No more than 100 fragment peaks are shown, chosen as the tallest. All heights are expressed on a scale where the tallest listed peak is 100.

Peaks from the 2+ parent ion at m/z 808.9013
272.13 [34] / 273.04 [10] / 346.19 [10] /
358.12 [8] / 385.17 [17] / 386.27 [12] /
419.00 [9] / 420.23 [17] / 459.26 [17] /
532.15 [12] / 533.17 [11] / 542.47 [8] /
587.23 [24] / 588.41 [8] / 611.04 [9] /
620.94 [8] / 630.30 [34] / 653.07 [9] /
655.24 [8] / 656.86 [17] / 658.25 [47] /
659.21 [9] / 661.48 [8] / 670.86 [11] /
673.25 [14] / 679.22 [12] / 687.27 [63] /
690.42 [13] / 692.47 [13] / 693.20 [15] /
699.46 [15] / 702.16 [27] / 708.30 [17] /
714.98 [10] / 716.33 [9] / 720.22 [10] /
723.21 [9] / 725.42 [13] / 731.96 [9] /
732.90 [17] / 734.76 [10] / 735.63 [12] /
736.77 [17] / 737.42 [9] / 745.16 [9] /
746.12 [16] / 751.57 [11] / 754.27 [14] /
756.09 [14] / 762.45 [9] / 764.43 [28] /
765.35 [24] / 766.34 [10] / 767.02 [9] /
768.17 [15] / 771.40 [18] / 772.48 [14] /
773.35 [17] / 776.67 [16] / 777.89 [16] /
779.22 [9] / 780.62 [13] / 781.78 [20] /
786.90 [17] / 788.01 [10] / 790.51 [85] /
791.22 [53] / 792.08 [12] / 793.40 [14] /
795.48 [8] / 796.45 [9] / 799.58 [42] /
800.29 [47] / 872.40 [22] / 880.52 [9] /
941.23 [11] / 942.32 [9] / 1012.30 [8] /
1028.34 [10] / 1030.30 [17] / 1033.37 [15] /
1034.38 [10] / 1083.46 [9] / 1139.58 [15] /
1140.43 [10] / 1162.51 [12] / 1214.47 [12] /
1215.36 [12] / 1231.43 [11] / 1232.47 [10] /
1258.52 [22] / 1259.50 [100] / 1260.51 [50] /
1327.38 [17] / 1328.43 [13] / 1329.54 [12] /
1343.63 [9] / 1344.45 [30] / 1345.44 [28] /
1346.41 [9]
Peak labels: no assignments
Shortlist: unassigned

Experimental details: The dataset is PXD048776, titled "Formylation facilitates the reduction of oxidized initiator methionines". Source species: Escherichia coli. Sample conditions: method: C18 nanoLC, Orbitrap Fusion Lumos, positive mode, DDA CID. The peptides come from proteins digested with trypsin. Acquired with CID fragmentation. MS2 resolution: low (0.5 m/z tolerance).